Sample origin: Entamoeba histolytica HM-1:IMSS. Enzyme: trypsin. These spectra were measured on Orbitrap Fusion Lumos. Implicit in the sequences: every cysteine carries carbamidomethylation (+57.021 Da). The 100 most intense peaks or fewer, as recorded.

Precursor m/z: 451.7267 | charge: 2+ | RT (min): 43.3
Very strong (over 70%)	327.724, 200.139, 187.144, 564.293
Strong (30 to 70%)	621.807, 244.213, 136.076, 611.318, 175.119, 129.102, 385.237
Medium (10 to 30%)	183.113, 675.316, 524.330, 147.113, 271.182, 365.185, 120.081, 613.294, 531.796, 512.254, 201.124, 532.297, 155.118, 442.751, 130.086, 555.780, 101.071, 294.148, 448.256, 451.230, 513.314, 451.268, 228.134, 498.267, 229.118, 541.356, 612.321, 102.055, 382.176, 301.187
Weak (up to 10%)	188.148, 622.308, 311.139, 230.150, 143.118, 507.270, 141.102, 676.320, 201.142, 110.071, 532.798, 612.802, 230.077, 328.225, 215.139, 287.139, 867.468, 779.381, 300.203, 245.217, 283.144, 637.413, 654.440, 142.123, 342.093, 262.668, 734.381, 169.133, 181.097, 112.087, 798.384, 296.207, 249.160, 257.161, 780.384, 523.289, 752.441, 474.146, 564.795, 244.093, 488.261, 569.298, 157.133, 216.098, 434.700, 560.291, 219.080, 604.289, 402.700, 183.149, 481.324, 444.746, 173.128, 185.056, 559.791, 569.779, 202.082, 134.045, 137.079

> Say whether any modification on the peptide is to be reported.
Yes, the peptide has oxidation on M6.

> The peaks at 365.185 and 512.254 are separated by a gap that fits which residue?
gap=147.069; residue=phenylalanine (F); residue mass=147.068

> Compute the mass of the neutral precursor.
Evaluating 2 × (m/z − 1.00728) gives 901.439 Da.

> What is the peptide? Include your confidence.
NIYFAM[+15.9949]K (0.99)

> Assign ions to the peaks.
m/z 120.081: immonium F
m/z 129.102: y1-H2O
m/z 130.086: y1-NH3
m/z 136.076: immonium Y
m/z 137.079: immonium Y iso1
m/z 147.113: y1
m/z 200.139: a2
m/z 201.142: a2 iso1
m/z 228.134: b2
m/z 230.150: y2-CH4SO
m/z 294.148: y2
m/z 301.187: y3-CH4SO
m/z 365.185: y3
m/z 382.176: int YFA
m/z 448.256: y4-CH4SO
m/z 512.254: y4
m/z 611.318: y5-CH4SO
m/z 612.321: y5-CH4SO iso1
m/z 675.316: y5
m/z 676.320: y5 iso1

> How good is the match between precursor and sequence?
The m/z calculates to 451.7257, so the error is +2.3 ppm.